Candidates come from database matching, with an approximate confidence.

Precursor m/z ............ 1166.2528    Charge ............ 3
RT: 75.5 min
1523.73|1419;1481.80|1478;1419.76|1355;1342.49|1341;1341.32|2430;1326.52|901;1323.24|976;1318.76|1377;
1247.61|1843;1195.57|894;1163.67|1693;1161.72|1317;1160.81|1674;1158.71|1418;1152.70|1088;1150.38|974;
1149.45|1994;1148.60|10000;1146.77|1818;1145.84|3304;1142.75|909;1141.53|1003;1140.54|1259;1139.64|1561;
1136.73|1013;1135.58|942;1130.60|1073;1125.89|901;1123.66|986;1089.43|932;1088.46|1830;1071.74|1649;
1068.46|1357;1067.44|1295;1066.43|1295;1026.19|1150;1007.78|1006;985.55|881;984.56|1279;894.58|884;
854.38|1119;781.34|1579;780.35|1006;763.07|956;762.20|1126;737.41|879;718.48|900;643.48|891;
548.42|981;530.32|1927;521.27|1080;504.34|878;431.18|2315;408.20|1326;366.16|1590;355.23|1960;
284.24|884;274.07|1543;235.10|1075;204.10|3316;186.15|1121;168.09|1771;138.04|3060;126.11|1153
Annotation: 408.20: y3 +TC(cam)K, 521.27: y4 +L, 781.34: y6 +MQ(deam), 894.58: y7 +L, 1066.43: y9 +GD, 1195.57: y10 +E, 1326.52: y11 +M, 1163.67: y21^2, 1088.46: y30^3, 235.10: b2 +AY, 548.42: b5 +LTV, 718.48: b7 +LG, 504.34: y4-17, 431.18: b4-18, 530.32: b5-18
Plausible peptides: {"AYLTVLGVPEKPQISGFSSPVMEGDLMQ(deam)LTC(cam)K": "fairly confident, 85%"}
PTMs: deamidation on Q28 and carbamidomethylation on C31
Share of listed intensity explained: 20%
Bond coverage: 11 of 31
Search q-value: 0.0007
Protein: Cell adhesion molecule 2 (CADM2, Q8N3J6)
Protein positions: 116-147
Taxon: Homo sapiens
Measured neutral mass: 3495.737 Da

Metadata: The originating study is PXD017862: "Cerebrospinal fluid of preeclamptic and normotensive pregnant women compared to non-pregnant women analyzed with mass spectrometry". Material from Homo sapiens was analysed. Sample details: material: cerebrospinal fluid. The protein sample was treated with trypsin for digestion. Spectra were recorded on Orbitrap Fusion Lumos using HCD fragmentation. Fragment m/z values are accurate only to about 0.5.